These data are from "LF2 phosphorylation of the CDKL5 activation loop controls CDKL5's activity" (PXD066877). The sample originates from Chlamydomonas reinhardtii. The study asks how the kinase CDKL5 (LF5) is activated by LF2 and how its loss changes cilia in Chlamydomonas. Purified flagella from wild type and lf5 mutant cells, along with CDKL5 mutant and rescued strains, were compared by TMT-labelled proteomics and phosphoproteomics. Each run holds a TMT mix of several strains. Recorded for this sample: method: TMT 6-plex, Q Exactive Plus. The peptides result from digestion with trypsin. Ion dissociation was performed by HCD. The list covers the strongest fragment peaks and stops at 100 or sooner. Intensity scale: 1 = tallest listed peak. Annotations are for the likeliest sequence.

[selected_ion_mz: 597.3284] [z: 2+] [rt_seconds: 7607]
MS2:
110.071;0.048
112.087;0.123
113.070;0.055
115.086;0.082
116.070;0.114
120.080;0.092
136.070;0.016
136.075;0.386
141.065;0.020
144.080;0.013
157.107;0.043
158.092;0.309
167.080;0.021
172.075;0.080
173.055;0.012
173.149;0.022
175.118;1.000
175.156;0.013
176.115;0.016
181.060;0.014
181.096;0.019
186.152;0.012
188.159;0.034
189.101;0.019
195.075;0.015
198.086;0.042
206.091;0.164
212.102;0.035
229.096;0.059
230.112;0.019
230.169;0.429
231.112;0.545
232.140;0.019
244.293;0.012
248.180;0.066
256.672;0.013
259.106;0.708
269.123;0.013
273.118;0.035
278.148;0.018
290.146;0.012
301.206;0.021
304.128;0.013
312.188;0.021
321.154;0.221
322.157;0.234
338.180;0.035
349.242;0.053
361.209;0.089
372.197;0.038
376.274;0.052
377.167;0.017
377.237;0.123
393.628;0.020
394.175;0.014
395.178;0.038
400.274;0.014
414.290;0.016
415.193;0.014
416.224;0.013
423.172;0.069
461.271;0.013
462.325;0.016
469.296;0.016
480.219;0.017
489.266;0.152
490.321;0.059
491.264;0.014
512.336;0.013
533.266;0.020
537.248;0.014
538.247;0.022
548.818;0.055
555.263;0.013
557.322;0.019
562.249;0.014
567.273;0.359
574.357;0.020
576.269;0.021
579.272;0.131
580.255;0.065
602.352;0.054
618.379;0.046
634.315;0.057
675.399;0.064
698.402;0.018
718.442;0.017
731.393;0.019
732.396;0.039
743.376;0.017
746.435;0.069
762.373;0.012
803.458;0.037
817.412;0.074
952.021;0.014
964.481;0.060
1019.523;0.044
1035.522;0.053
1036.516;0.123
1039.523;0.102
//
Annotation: 175.118 y(1), 230.169 intact tag, 158.092 y(1)-NH3, 112.087 imm(R-NH3), 377.237 b(1), 120.080 imm(F), 817.412 y(8), 746.435 b(5), 675.399 b(4), 490.321 b(2), 349.242 a(1), 618.379 b(3), 1019.523 b(8), 157.107 y(1)-H2O, 803.458 b(6), 273.118 y(2)-NH3, 212.102 int(AGT-H2O), 576.269 y(6), 230.112 int(AGT), 718.442 a(5), 462.325 a(2), 290.146 y(2)
Candidates:
1. (tmt)-FLQGAGTDR (0.99)
PTMs: a TMT 6/10/11-plex tag on the N-terminus | Molecular formula: C49[13C]4H85N14[15N]O16 | Monoisotopic mass: 1192.6403 Da | Precursor mass error: +1.6 ppm | Matched intensity: 35% | Bond coverage: 8 of 8 | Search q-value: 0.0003 | Protein: Phototropin (PHOT, Q8LPD9) | Organism: Chlamydomonas reinhardtii